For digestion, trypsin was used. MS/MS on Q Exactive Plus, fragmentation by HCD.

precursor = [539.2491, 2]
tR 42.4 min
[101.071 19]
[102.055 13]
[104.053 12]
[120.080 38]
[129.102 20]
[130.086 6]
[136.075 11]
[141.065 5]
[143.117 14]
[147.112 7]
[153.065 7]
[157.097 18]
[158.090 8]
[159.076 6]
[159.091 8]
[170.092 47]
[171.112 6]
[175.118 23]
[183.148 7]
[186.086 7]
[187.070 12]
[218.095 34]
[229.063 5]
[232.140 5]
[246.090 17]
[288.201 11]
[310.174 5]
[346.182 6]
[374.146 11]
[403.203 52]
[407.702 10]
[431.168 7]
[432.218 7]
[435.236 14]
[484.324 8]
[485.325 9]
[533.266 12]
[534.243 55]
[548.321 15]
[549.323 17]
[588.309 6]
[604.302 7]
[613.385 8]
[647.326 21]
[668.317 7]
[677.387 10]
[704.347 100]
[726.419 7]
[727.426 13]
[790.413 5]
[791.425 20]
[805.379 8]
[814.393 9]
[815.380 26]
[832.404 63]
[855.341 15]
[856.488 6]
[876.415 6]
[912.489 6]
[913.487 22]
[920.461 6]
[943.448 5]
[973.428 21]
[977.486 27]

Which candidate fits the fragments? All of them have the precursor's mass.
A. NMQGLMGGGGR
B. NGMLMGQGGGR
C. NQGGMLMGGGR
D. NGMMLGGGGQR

The peptide is NMQGLMGGGGR (A).

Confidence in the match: 0.99
Ion assignments:
- 101.071: imm. Q
- 104.053: imm. M
- 143.117: int GL-CO
- 158.090: y1-NH3+
- 171.112: int GL
- 175.118: y1+
- 186.086: int QG
- 218.095: a2+
- 229.063: b2-NH3+
- 232.140: y2+
- 246.090: b2+
- 346.182: y4+
- 374.146: b3+
- 403.203: y5+
- 431.168: b4+
- 534.243: y6+
- 647.326: y7+
- 704.347: y8+
- 815.380: y9-NH3+
- 832.404: y9+